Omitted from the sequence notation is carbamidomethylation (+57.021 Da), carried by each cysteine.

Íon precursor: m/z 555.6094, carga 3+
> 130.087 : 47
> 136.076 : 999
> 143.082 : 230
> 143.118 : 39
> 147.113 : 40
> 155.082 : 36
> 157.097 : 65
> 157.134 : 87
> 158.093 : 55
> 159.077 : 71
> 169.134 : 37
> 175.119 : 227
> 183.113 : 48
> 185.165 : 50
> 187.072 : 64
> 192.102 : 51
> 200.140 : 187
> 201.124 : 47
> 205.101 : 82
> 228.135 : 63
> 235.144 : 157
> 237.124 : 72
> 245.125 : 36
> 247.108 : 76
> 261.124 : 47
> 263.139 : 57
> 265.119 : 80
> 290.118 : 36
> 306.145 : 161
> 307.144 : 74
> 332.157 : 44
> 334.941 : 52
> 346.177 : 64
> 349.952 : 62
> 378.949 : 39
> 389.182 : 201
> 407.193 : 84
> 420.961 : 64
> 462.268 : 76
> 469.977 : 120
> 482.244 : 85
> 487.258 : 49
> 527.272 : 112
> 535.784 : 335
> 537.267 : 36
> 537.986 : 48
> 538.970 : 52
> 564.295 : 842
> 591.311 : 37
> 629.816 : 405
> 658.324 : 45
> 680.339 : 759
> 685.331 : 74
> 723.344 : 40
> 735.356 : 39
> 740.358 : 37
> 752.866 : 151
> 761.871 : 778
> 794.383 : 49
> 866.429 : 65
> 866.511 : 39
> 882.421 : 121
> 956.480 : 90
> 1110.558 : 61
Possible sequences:
- [Carbamyl]-VYTMGPPREELSSR (more likely than not, 80%)
Labelled peaks: 136.076 is immonium Y, 143.082 is b1, 155.082 is int. GP, 158.093 is y1-17, 175.119 is y1, 183.113 is int. LS-18, 201.124 is int. LS, 237.124 is int. YT-28, 245.125 is y2-17, 247.108 is int. YT-18, 265.119 is int. YT, 290.118 is int. TMG, 306.145 is b2, 332.157 is y3-17, 389.182 is b3-18, 407.193 is b3, 462.268 is y4, 487.258 is y8^2, 527.272 is y9-17^2, 535.784 is y9^2, 564.295 is y10^2, 591.311 is y5, 629.816 is y11^2, 680.339 is y12^2, 752.866 is y13-18^2, 761.871 is y13^2, 956.480 is y8-17, 1110.558 is y10-17

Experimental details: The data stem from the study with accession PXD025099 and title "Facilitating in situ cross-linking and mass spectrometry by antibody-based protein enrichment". The biological material was derived from Homo sapiens. Sample conditions: treatment: no cross-linker; extract: anti-CCT antibody immunoprecipitation. Protein cleavage by trypsin. Spectra from Q Exactive HF, fragmentation method HCD.